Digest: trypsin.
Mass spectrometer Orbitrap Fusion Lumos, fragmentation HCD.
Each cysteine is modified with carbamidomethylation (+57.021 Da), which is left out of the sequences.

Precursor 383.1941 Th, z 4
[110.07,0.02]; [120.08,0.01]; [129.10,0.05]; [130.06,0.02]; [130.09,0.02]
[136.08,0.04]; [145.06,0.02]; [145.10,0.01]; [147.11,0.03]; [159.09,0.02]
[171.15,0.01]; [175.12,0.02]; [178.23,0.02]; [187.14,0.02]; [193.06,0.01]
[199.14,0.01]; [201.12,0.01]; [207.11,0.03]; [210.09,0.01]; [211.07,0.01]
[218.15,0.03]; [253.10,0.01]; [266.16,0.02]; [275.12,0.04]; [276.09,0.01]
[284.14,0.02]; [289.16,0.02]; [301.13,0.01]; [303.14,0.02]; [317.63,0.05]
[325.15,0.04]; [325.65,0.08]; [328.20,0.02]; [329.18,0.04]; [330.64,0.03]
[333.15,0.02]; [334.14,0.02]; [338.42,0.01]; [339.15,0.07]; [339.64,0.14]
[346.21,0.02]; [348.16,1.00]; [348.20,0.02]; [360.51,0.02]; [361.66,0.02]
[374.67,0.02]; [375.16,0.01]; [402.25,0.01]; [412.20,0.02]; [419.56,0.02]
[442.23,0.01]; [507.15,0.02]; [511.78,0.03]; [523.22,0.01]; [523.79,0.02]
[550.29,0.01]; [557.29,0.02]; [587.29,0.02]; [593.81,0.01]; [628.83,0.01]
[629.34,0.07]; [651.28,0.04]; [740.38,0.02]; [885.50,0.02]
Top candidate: DGTAYHKQPWQAK (secure)
Formula: C69H100N20O20
Calculated mass: 1528.7423 Da
Share of listed intensity explained: 19%
Cleavages seen: 7 of 12
Precursor neutral mass: 1528.747 Da
Peak identities: 110.07 [immonium H], 129.10 [y1-H2O], 130.09 [y1-NH3], 136.08 [immonium Y], 145.06 [a2], 147.11 [y1], 159.09 [immonium W], 201.12 [y2-NH3], 218.15 [y2], 328.20 [y3-H2O], 329.18 [y3-NH3], 346.21 [y3], 419.56 [y10+++], 511.78 [y8++], 628.83 [y10++], 629.34 [y5], 740.38 [y6-NH3], 885.50 [y7]